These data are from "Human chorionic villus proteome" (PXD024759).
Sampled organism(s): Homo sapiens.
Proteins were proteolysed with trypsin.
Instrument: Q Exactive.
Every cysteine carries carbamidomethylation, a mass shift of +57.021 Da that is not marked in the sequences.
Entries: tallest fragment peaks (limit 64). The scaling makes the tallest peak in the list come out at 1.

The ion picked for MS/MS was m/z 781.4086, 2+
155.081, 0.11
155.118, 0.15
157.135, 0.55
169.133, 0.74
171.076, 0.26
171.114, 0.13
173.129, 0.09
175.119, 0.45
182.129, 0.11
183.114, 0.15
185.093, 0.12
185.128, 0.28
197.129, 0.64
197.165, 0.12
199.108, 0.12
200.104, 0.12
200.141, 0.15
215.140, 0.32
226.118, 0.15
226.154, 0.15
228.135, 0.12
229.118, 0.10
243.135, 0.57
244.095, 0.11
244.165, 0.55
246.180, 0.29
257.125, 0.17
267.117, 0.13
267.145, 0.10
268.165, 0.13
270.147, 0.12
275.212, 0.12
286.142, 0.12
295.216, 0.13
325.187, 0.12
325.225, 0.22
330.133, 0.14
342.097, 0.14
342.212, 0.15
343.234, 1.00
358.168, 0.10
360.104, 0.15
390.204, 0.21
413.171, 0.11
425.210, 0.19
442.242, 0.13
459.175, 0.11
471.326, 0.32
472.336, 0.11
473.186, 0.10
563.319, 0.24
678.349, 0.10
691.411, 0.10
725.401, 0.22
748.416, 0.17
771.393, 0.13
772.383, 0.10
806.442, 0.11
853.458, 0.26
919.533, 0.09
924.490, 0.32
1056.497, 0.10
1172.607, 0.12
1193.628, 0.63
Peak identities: 343.234: y3+; 246.180: y2+; 563.319: y5+; 325.225: y3-H2O+; 200.141: b2+; 183.114: b2-NH3+; 295.216: b3-H2O+; 771.393: b7+; 182.129: b2-H2O+; 678.349: y6+
Match: KALEDDVIDGYPVK
Conf.: 0.90
Formula: C70H112N16O24
Calculated mass: 1560.8035 Da
Precursor error: -0.6 ppm
Protein: Aromatase (CYP19A1, P11511)
Protein positions: 376-389
Precursor neutral mass: 1560.803 Da
Order taken from the database: K1-A2, L3-V7, G10-Y11, V13-K14